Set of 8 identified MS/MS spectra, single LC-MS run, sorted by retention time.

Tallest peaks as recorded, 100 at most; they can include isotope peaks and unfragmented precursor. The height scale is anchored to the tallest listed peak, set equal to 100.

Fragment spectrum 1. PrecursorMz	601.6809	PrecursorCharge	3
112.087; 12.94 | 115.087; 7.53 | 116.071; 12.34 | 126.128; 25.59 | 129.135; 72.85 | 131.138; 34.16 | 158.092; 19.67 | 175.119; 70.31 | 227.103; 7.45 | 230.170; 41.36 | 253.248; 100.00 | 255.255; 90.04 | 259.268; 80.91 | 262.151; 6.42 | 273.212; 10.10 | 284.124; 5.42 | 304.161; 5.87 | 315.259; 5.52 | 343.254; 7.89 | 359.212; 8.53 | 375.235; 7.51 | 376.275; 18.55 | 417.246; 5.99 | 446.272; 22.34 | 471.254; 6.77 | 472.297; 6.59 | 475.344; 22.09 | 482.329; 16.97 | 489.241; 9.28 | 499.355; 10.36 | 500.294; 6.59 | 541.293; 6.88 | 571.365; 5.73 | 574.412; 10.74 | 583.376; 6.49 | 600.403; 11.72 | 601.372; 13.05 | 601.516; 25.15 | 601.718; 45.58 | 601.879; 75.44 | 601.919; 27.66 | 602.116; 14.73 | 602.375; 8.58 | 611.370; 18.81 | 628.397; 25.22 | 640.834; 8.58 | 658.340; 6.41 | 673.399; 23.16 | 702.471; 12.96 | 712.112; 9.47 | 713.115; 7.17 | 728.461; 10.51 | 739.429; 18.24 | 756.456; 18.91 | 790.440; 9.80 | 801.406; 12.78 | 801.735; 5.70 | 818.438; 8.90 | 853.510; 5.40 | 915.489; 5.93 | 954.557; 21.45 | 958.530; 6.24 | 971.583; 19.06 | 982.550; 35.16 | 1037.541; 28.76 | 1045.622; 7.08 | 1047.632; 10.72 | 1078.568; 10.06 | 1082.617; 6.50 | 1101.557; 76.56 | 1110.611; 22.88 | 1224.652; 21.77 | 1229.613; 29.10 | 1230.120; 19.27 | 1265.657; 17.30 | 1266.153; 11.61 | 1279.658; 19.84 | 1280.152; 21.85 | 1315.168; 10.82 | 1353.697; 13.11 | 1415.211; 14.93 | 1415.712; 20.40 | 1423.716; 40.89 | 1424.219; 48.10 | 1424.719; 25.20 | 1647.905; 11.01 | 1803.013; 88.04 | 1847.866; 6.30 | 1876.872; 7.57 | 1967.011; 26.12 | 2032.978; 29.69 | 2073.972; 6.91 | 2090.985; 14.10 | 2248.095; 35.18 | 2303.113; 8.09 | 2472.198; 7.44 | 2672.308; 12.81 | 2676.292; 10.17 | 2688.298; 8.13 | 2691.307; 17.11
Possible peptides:
* [TMT6plex]-DRGPYPADQVVK[TMT6plex] (0.90)
Chemical formula: C75[13C]8H133N19[15N]2O23; Theoretical neutral mass: 1802.0092 Da; Explained intensity: 24%; Species: Pisum sativum
Peak labels: 112.087: immonium R-17, 126.128: reporter ion, 129.135: reporter ion, 131.138: reporter ion, 230.170: cleaved tag, 376.275: y1, 475.344: y2, 541.293: b3-17, 574.412: y3, 702.471: y4, 790.440: a5, 801.406: b5-17, 818.438: b5, 915.489: b6, 1101.557: b8, 1229.613: b9, 1803.013: parent

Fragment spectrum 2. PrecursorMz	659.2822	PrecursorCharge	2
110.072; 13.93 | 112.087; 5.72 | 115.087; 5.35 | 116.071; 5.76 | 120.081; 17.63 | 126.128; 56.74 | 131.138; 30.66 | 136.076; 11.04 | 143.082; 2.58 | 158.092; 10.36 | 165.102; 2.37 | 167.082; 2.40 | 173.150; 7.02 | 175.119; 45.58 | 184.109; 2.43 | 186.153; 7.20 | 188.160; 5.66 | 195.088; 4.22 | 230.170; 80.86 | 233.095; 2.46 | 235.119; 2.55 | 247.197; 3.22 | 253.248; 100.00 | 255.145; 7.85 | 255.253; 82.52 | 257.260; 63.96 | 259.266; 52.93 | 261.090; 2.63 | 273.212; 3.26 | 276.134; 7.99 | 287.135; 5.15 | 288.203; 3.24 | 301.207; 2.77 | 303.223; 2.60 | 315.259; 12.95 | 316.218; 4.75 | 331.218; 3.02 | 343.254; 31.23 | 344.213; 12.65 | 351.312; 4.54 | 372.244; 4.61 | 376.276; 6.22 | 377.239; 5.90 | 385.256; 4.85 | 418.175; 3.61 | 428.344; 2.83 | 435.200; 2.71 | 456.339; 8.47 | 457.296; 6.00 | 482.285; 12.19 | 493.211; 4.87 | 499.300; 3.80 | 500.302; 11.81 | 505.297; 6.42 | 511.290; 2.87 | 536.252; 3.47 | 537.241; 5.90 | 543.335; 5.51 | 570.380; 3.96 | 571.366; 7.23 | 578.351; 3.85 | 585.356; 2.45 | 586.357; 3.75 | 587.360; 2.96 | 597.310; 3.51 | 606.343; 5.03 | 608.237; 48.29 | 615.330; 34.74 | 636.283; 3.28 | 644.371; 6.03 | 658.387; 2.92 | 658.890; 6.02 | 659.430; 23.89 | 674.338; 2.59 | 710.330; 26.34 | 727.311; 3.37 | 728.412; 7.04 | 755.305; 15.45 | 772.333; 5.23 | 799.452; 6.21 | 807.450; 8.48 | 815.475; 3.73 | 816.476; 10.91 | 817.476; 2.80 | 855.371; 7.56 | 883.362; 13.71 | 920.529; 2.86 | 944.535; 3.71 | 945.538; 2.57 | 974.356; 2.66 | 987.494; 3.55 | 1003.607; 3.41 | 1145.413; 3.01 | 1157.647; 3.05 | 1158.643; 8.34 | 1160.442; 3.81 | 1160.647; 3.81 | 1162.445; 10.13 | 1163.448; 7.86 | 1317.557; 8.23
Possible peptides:
* [+229.1629]-NC[+45.9877]DFQMER (0.90)
Peak labels: 112.087: immonium R-17, 120.081: immonium F, 126.128: reporter ion, 131.138: reporter ion, 158.092: y1-17, 175.119: y1, 230.170: cleaved tag, 287.135: y2-17, 316.218: a1, 344.213: b1, 418.175: y3-17, 435.200: y3, 493.211: b2, 608.237: b3, 710.330: y5, 727.311: a4, 755.305: b4, 855.371: a5, 883.362: b5, 974.356: y7, 1317.557: parent
Probably co-isolated: [TMT6plex]-AAQDIAAADLPSTHPIR (3+), giving 288.203: y2, 372.244: b2, 385.256: y3, 500.302: b3, 615.330: b4, 728.412: b5, 799.452: b6, 807.450: y7, 920.529: y8

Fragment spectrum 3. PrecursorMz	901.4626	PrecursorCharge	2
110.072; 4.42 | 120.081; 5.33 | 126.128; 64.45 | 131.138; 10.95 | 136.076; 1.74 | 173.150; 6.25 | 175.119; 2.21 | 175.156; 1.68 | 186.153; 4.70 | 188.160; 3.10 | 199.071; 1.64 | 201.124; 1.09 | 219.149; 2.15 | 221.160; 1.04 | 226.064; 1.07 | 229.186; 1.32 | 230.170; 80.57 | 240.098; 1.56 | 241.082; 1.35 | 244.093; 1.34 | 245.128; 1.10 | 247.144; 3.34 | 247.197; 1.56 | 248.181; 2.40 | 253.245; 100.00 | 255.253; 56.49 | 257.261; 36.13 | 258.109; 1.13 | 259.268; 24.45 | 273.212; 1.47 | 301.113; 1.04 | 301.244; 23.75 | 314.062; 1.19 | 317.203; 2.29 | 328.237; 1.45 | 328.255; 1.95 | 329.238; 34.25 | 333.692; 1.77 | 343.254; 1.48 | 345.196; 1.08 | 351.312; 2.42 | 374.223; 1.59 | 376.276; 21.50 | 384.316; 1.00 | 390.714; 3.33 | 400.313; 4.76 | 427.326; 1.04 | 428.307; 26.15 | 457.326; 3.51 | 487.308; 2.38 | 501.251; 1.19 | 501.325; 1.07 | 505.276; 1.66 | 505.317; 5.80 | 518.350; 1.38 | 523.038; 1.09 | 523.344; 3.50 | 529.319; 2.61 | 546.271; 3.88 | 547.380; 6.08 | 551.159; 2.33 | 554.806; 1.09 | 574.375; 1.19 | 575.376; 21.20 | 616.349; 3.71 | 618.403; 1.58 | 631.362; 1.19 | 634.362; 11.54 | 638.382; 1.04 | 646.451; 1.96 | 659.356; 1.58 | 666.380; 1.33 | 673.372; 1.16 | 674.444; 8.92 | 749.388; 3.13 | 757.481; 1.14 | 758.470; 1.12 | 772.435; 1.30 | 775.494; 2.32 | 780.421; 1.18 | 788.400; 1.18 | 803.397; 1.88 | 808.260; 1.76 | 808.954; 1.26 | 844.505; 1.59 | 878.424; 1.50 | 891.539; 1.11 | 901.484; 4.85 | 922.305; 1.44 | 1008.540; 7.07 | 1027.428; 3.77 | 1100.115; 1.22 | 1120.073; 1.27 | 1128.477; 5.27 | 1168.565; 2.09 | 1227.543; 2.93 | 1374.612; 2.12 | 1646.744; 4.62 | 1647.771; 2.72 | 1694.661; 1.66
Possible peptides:
* [+229.1629]-VVFVTC[+45.9877]EDEEK[+229.1629] (0.90)
Species: Pisum sativum
Peak labels: 120.081: immonium F, 126.128: reporter ion, 131.138: reporter ion, 230.170: cleaved tag, 301.244: a1, 329.238: b1, 376.276: y1, 400.313: a2, 428.307: b2, 487.308: y2-18, 505.317: y2, 547.380: a3, 575.376: b3, 616.349: y3-18, 634.362: y3, 646.451: a4, 674.444: b4, 749.388: y4, 757.481: b5-18, 775.494: b5, 878.424: y5, 1027.428: y6, 1128.477: y7, 1168.565: b8, 1227.543: y8, 1374.612: y9

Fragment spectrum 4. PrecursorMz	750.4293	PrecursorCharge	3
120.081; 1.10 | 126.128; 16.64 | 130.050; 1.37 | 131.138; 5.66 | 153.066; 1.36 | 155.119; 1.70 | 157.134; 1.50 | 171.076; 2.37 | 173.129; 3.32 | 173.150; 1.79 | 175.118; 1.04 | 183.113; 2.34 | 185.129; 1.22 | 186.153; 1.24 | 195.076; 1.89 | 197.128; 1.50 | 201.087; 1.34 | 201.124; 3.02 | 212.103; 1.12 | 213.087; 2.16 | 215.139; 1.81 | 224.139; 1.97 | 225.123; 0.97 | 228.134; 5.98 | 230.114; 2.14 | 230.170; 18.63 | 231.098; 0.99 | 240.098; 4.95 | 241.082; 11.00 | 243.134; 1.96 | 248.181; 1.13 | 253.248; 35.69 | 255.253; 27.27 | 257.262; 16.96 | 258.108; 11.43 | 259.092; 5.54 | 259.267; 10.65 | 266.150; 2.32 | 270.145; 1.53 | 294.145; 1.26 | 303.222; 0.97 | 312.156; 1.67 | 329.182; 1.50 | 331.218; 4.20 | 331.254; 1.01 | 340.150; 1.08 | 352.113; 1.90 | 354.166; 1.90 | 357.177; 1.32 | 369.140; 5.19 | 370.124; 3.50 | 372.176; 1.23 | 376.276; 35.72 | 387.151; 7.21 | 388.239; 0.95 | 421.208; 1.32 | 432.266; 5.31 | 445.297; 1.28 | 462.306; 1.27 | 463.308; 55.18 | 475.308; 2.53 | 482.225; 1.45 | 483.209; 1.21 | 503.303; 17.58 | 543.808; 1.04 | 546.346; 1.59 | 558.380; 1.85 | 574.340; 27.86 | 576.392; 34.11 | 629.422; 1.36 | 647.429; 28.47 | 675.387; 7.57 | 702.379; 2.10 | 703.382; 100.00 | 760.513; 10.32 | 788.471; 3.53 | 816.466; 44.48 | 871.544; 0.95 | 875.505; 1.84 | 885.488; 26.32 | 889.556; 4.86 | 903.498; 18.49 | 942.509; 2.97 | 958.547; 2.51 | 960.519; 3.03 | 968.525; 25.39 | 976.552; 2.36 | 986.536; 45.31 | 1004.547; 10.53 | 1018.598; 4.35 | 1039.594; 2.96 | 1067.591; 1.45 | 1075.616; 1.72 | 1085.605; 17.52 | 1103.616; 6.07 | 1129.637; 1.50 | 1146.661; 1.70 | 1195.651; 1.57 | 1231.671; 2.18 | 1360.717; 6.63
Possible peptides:
* [TMT6plex]-TTAAELSTVQEELALSK[TMT6plex] (0.99)
Chemical formula: C92[13C]8H171N21[15N]2O34; Theoretical neutral mass: 2248.2568 Da; Explained intensity: 79%; Species: Pisum sativum
Peak labels: 126.128: reporter ion, 131.138: reporter ion, 157.134: internal LA-28, 173.129: internal LS-28, 183.113: internal LS-18, 185.129: internal LA, 201.087: internal AE, 201.124: internal LS, 215.139: internal EL-28, 225.123: internal EL-18, 228.134: internal VQ, 230.114: internal QE-28, 230.170: cleaved tag, 231.098: internal EE-28, 240.098: internal QE-18, 241.082: internal EE-18, 243.134: internal EL, 258.108: internal QE, 259.092: internal EE, 303.222: a1, 329.182: internal TVQ, 331.218: b1, 354.166: internal EEL-18, 357.177: internal VQE, 369.140: internal QEE-18, 372.176: internal EEL, 376.276: y1, 387.151: internal QEE, 432.266: b2, 445.297: y2-18, 463.308: y2, 475.308: a3, 503.303: b3, 546.346: a4, 558.380: y3-18, 574.340: b4, 576.392: y3, 629.422: y4-18, 647.429: y4, 675.387: a5, 703.382: b5, 760.513: y5, 788.471: a6, 816.466: b6, 871.544: y6-18, 875.505: a7, 885.488: b7-18, 889.556: y6, 903.498: b7, 976.552: a8, 986.536: b8-18, 1004.547: b8, 1018.598: y7, 1075.616: a9, 1085.605: b9-18, 1103.616: b9, 1129.637: y8-17, 1146.661: y8, 1231.671: b10, 1360.717: b11

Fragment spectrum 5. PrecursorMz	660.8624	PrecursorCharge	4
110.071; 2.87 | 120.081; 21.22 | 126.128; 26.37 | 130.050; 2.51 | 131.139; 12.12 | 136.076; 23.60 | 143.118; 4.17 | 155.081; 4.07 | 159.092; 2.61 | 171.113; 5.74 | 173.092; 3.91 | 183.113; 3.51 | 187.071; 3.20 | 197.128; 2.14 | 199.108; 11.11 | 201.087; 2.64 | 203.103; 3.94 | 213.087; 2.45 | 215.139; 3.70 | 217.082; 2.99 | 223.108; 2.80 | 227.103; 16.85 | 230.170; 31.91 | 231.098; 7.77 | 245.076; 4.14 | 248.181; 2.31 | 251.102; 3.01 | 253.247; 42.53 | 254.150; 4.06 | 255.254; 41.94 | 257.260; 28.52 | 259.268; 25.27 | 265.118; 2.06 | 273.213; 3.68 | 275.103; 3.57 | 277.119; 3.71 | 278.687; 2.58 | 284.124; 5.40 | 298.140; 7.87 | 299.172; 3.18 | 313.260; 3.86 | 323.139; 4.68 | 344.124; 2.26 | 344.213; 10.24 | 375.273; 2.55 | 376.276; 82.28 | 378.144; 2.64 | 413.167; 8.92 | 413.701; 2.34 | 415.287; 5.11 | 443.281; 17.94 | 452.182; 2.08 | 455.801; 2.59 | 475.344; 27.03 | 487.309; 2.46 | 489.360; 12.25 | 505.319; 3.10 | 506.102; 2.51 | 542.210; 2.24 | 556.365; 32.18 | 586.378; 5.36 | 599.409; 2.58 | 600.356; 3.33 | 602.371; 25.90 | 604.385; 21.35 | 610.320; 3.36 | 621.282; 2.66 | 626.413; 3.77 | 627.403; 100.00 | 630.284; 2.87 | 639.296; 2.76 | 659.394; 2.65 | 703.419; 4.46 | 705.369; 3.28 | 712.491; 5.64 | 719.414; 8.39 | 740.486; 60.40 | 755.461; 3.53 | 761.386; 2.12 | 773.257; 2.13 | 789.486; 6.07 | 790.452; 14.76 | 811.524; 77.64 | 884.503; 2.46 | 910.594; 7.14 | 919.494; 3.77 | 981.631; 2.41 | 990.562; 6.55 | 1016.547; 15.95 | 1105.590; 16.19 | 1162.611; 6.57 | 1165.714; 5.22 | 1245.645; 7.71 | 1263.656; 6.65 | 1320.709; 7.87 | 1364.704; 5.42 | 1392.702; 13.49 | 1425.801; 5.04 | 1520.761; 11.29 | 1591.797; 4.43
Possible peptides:
* [TMT6plex]-NVLAIAVATEYSYPEADEVK[TMT6plex] (0.99)
Chemical formula: C114[13C]8H192N24[15N]2O38; Theoretical neutral mass: 2639.4100 Da; Explained intensity: 63%
Peak labels: 126.128: reporter ion, 131.139: reporter ion, 136.076: immonium Y, 143.118: internal AV-28, 155.081: internal AT-18, 171.113: internal AV, 173.092: internal AT, 187.071: internal AD, 199.108: internal PE-28, 201.087: internal EA, 203.103: internal TE-28, 213.087: internal TE-18, 217.082: internal DE-28, 223.108: internal YS-28, 227.103: internal PE, 230.170: cleaved tag, 231.098: internal TE, 245.076: internal DE, 251.102: internal YS, 298.140: internal PEA, 344.213: b1, 376.276: y1, 413.167: internal PEAD, 415.287: a2, 443.281: b2, 475.344: y2, 542.210: internal PEADE, 556.365: b3, 586.378: y3-18, 599.409: a4, 604.385: y3, 627.403: b4, 712.491: a5, 719.414: y4, 740.486: b5, 790.452: y5, 811.524: b6, 910.594: b7, 919.494: y6, 981.631: b8, 1016.547: y7, 1320.709: parent^2
Probably co-isolated: [TMT6plex]-SK[TMT6plex]DSNDGTEQALVAELNALEEHLK[TMT6plex] (5+), giving 489.360: y2, 755.461: y4, 789.486: b3, 884.503: y5, 990.562: b5, 1105.590: b6, 1162.611: b7, 1263.656: b8, 1392.702: b9, 1520.761: b10, 1591.797: b11

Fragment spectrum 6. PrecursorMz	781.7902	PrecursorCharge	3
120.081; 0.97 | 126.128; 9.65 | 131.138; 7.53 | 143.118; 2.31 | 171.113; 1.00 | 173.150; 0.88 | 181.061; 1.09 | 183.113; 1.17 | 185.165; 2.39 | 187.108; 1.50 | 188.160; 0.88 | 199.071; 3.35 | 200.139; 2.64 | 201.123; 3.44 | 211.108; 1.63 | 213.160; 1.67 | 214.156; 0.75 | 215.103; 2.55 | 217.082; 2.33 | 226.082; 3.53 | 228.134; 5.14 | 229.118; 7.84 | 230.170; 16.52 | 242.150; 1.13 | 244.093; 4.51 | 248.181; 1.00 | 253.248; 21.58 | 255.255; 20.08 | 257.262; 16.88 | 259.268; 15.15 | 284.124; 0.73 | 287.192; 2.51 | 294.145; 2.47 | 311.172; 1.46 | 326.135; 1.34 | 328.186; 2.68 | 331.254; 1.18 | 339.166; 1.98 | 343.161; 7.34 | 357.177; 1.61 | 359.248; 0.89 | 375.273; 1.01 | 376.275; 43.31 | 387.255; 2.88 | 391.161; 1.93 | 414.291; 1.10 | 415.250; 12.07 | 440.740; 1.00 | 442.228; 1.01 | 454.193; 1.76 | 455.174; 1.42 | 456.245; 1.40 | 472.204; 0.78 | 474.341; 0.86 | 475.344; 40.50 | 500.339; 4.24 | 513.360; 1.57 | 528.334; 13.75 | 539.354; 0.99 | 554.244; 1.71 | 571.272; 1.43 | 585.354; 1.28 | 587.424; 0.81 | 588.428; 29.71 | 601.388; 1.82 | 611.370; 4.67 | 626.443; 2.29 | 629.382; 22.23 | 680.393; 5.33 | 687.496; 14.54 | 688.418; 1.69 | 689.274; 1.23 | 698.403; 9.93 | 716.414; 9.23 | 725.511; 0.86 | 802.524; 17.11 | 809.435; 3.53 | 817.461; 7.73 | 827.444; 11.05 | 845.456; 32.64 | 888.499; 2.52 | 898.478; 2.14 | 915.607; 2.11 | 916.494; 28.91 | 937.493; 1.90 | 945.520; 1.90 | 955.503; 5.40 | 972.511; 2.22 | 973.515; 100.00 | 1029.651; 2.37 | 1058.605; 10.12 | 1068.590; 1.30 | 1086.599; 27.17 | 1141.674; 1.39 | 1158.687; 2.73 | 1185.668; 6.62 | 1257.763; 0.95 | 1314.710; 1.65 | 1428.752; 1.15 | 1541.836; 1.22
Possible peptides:
* [TMT6plex]-GQLTSEAGIVENLDVLVK[TMT6plex] (0.99)
Chemical formula: C98[13C]8H181N23[15N]2O33; Theoretical neutral mass: 2342.3463 Da; Explained intensity: 83%; Species: Pisum sativum
Peak labels: 126.128: reporter ion, 131.138: reporter ion, 143.118: internal GI-28, 171.113: internal GI, 185.165: internal IV-28, 187.108: internal DV-28, 199.071: internal SE-18, 200.139: internal NL-28, 201.123: internal VE-28, 211.108: internal VE-18, 213.160: internal IV, 214.156: internal QL-28, 215.103: internal DV, 217.082: internal SE, 226.082: internal EN-18, 228.134: internal NL, 229.118: internal VE, 230.170: cleaved tag, 242.150: internal QL, 244.093: internal EN, 287.192: b1, 328.186: internal LDV, 339.166: internal ENL-18, 343.161: internal VEN, 357.177: internal ENL, 359.248: y1-17, 376.275: y1, 387.255: a2, 415.250: b2, 442.228: internal NLDV, 456.245: internal IVEN, 472.204: internal ENLD, 475.344: y2, 500.339: a3, 528.334: b3, 588.428: y3, 601.388: a4, 611.370: b4-18, 629.382: b4, 687.496: y4, 688.418: a5, 698.403: b5-18, 716.414: b5, 802.524: y5, 817.461: a6, 827.444: b6-18, 845.456: b6, 888.499: a7, 898.478: b7-18, 915.607: y6, 916.494: b7, 945.520: a8, 955.503: b8-18, 973.515: b8, 1029.651: y7, 1058.605: a9, 1068.590: b9-18, 1086.599: b9, 1141.674: y8-17, 1158.687: y8, 1185.668: b10, 1257.763: y9, 1314.710: b11, 1428.752: b12, 1541.836: b13

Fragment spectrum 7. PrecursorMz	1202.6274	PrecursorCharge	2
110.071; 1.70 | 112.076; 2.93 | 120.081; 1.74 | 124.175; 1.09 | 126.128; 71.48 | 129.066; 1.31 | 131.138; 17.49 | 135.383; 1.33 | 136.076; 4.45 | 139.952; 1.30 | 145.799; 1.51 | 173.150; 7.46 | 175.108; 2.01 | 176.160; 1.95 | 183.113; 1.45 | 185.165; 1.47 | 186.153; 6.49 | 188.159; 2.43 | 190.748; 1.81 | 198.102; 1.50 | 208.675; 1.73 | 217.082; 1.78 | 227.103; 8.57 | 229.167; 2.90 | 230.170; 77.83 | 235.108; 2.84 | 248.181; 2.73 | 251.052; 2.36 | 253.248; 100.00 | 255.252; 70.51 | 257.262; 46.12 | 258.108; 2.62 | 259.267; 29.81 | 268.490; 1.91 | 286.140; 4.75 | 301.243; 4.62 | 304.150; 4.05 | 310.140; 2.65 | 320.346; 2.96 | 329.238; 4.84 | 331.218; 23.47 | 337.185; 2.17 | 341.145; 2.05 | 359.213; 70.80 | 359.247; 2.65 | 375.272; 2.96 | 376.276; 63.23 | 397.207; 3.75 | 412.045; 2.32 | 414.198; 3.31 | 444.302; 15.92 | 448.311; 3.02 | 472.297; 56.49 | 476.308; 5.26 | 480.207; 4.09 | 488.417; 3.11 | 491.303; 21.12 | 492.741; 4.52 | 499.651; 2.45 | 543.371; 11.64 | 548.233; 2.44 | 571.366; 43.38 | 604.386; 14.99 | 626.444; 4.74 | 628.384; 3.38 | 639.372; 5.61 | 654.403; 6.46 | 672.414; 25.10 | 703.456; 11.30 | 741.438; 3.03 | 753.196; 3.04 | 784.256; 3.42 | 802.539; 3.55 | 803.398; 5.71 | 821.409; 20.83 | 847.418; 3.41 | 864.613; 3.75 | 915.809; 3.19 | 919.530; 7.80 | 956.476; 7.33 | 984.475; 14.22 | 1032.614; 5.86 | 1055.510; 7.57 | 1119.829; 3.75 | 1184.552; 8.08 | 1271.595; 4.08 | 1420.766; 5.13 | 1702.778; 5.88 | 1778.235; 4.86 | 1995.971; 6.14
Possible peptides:
* [+229.1629]-ELVTC[+45.9877]YAESTLSEVIDK[+229.1629] (0.90)
Species: Pisum sativum
Peak labels: 126.128: reporter ion, 131.138: reporter ion, 136.076: immonium Y, 217.082: internal ES, 230.170: cleaved tag, 235.108: internal YA, 251.052: internal TC[+45.9877], 331.218: a1, 359.213: b1, 359.247: y1-17, 376.276: y1, 444.302: a2, 472.297: b2, 491.303: y2, 543.371: a3, 571.366: b3, 604.386: y3, 654.403: b4-18, 672.414: b4, 703.456: y4, 803.398: b5-18, 821.409: b5, 919.530: y6, 956.476: a6, 984.475: b6, 1032.614: y7, 1055.510: b7, 1184.552: b8, 1271.595: b9, 1420.766: y11

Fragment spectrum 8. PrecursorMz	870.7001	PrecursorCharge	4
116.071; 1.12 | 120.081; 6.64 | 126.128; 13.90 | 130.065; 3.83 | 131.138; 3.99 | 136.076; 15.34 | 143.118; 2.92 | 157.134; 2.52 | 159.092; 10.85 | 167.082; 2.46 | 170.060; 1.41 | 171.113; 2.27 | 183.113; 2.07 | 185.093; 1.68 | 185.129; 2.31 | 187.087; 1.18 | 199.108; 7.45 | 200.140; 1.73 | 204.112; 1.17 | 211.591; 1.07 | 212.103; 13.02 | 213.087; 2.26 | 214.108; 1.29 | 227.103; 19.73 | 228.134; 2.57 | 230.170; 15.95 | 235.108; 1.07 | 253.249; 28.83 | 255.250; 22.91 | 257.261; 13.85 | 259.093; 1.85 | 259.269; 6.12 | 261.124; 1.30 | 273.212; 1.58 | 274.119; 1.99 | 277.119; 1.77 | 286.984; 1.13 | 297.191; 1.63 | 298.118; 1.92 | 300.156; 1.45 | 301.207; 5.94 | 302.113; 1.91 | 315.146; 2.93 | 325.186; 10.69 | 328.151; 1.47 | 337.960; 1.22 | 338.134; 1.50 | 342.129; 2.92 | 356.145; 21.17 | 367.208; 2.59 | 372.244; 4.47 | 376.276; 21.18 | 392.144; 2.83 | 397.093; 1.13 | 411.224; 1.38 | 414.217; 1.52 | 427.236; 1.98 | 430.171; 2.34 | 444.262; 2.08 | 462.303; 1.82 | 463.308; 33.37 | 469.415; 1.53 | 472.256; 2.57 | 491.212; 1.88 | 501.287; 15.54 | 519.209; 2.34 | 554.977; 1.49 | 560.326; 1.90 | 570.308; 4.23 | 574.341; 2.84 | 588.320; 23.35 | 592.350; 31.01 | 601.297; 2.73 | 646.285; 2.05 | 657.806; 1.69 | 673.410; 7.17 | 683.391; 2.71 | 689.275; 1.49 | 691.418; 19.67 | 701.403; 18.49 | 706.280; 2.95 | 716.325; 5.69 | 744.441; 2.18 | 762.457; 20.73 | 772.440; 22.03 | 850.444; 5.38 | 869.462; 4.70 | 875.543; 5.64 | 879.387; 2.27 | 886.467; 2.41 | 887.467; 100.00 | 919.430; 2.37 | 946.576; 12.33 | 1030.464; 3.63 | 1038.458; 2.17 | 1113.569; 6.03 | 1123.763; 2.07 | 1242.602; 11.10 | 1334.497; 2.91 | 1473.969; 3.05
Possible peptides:
* [TMT6plex]-AAESLADPEEYPNLFEDWQVALAVESK[TMT6plex] (0.99)
Chemical formula: C152[13C]8H241N33[15N]2O51; Theoretical neutral mass: 3478.7550 Da; Explained intensity: 79%
Peak labels: 120.081: immonium F, 126.128: reporter ion, 131.138: reporter ion, 136.076: immonium Y, 143.118: internal VA-28, 157.134: internal LA-28, 159.092: immonium W, 171.113: internal VA, 185.093: internal DP-28, 185.129: internal LA, 199.108: internal PE-28, 200.140: internal NL-28, 212.103: internal PN, 213.087: internal DP, 227.103: internal PE, 228.134: internal NL, 230.170: cleaved tag, 259.093: internal EE, 261.124: internal YP, 273.212: a1, 274.119: internal DW-28, 277.119: internal FE, 300.156: internal LAD, 301.207: b1, 302.113: internal DW, 315.146: internal WQ, 325.186: internal PNL, 338.134: internal PEE-18, 342.129: internal DPE, 356.145: internal PEE, 372.244: b2, 376.276: y1, 392.144: internal FED, 414.217: internal WQV, 430.171: internal DWQ, 463.308: y2, 472.256: internal PNLF, 501.287: b3, 519.209: internal PEEY, 560.326: a4, 570.308: b4-18, 574.341: y3-18, 588.320: b4, 592.350: y3, 601.297: internal PNLFE, 673.410: y4-18, 683.391: b5-18, 691.418: y4, 701.403: b5, 716.325: internal PNLFED, 744.441: y5-18, 762.457: y5, 772.440: b6, 875.543: y6, 887.467: b7, 946.576: y7, 1113.569: b9, 1242.602: b10

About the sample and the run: Sampled organism(s): Lathyrus oleraceus subsp. oleraceus. Sample conditions: material: seed protein isolate. Proteins were digested with trypsin. Note that the instrument was Q Exactive.